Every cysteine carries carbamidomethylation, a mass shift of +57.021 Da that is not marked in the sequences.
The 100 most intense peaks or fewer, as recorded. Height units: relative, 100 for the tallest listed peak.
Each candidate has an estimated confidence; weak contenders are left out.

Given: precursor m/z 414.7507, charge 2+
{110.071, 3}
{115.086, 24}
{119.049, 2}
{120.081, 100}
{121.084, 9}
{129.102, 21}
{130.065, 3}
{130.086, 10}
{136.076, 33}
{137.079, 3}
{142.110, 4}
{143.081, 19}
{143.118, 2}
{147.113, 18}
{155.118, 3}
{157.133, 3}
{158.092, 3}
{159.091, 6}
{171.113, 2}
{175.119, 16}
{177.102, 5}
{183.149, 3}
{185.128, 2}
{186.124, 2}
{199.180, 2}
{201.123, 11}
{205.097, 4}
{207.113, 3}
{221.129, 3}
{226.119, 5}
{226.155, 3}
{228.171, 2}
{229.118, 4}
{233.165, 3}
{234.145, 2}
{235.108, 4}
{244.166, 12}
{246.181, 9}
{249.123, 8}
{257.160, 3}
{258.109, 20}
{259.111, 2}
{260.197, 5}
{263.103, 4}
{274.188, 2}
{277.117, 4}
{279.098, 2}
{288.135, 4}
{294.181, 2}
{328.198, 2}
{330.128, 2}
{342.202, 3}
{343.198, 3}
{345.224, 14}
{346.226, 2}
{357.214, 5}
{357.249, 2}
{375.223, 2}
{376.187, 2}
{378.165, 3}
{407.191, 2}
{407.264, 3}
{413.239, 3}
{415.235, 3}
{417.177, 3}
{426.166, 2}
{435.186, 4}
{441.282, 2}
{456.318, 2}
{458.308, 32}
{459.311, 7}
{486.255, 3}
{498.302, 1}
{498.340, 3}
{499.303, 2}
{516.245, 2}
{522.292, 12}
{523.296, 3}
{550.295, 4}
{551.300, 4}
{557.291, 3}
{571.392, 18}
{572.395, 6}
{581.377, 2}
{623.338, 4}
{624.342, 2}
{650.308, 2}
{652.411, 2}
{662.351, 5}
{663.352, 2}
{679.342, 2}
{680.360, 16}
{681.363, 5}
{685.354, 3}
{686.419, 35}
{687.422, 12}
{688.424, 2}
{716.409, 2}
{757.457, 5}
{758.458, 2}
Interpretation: AADILAVR (0.99)
Modifications: none
Molecular formula: C36H65N11O11
Calculated mass: 827.4865 Da
Explained intensity: 34%
Backbone bonds with an ion: 7 of 7
Measured neutral mass: 827.487 Da
Identified fragments: 686.419 is y6; 458.308 is y4; 115.086 is a2; 258.109 is b3; 143.081 is b2; 571.392 is y5; 175.119 is y1; 345.224 is y3; 687.422 is y6+i; 459.311 is y4+i; 572.395 is y5+i; 757.457 is y7; 257.160 is y2-NH3; 158.092 is y1-NH3; 413.239 is internal ADIL; 342.202 is internal DIL; 328.198 is y3-NH3; 259.111 is b3+i; 346.226 is y3+i; 274.188 is y2; 758.458 is y7+i; 441.282 is y4-NH3; 688.424 is y6+2i

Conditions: Enzyme used for proteolysis: trypsin. Instrument used: Orbitrap Exploris 480. Fragmentation used: HCD.